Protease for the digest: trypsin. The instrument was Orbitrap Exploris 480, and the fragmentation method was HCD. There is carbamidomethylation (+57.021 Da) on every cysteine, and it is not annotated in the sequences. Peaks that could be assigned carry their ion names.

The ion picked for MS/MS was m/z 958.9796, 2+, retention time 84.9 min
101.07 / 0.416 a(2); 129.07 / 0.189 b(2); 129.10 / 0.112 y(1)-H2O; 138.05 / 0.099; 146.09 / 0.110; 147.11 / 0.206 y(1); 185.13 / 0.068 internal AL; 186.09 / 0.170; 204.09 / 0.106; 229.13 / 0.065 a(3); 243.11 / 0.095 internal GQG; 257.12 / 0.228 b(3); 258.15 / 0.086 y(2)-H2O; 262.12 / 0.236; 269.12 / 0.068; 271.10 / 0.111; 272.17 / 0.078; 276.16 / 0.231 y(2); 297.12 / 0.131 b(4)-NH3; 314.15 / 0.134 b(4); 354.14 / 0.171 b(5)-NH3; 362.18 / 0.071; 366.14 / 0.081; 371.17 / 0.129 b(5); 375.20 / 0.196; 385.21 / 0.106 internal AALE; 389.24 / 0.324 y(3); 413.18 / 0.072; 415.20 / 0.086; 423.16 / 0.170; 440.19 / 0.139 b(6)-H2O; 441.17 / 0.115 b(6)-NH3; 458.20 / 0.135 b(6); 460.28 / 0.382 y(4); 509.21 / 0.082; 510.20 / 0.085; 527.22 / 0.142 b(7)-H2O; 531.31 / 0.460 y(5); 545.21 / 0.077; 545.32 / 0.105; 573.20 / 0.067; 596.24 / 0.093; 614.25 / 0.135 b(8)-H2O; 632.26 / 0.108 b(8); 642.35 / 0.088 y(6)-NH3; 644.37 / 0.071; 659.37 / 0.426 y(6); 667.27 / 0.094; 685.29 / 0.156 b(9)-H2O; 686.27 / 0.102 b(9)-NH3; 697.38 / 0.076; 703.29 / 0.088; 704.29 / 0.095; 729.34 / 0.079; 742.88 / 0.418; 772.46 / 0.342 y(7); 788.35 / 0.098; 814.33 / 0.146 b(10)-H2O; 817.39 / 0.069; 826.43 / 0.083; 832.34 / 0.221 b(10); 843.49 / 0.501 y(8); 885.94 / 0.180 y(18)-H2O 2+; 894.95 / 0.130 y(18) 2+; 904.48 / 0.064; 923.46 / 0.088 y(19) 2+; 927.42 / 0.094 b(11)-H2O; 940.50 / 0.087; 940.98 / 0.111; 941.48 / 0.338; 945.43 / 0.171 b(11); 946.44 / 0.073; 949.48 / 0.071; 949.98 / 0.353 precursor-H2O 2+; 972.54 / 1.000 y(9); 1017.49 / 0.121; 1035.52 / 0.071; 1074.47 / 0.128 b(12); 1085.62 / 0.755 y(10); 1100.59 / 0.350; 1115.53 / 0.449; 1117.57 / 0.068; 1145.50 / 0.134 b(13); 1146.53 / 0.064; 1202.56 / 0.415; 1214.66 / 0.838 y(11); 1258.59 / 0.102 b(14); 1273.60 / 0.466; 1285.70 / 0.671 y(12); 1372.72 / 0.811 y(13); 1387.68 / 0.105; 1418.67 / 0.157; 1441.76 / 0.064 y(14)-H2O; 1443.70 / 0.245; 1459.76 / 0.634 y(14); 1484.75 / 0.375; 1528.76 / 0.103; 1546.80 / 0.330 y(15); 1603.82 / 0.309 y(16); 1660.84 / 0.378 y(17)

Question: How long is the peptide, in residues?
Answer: Its length is 20 residues.

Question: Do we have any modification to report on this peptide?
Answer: No, none to report.

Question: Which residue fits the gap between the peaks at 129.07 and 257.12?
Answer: The match is glutamine (Q): gap 128.05, residue mass 128.06.

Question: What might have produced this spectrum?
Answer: AGQGGSSSAEIEALQAALEK
Match probability: 0.99